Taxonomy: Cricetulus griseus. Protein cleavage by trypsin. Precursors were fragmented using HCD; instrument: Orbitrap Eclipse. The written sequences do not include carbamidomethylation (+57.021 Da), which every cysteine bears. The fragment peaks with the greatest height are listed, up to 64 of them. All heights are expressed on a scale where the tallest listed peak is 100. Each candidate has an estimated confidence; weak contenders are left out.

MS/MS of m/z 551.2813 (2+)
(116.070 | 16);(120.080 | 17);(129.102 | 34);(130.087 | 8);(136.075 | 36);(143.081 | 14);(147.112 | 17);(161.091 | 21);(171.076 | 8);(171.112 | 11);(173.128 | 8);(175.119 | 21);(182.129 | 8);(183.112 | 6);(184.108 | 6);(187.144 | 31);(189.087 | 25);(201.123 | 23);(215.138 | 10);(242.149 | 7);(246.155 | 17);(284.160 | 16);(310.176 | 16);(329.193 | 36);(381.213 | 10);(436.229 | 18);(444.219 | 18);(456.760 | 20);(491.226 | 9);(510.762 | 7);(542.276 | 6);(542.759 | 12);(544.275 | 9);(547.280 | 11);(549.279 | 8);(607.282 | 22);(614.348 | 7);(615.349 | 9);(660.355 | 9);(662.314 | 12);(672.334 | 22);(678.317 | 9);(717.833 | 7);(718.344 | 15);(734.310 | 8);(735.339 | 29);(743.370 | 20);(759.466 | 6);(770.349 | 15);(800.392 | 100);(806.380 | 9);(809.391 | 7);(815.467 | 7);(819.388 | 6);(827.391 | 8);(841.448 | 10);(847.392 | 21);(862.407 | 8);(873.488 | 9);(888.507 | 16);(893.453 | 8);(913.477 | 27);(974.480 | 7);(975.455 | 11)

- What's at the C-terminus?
  Lysine [K].

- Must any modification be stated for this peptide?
  No, nothing to report.

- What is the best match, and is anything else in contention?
  #1 STIGAGAYAYK [high, 99%]

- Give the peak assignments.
  800.39 -> y8, 136.08 -> immonium Y, 129.10 -> y1-H2O, 913.48 -> y9, 189.09 -> b2, 672.33 -> y6, 161.09 -> a2, 743.37 -> y7, 147.11 -> y1, 310.18 -> y2, 284.16 -> b3-H2O, 381.21 -> y3, 544.28 -> y4, 171.08 -> b2-H2O, 130.09 -> y1-NH3, 242.15 -> int IGA, 542.28 -> parent-H2O++

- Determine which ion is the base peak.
  The peak at m/z 800.392 is assigned to y8, which represents the last 8 residues (GAGAYAYK), charge 1+.

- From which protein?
  Apoptosis-inducing factor 1, mitochondrial (H671_xg19977, A0A061HZ30), residues 96 to 106; the same sequence is also encoded elsewhere (other genes: 1).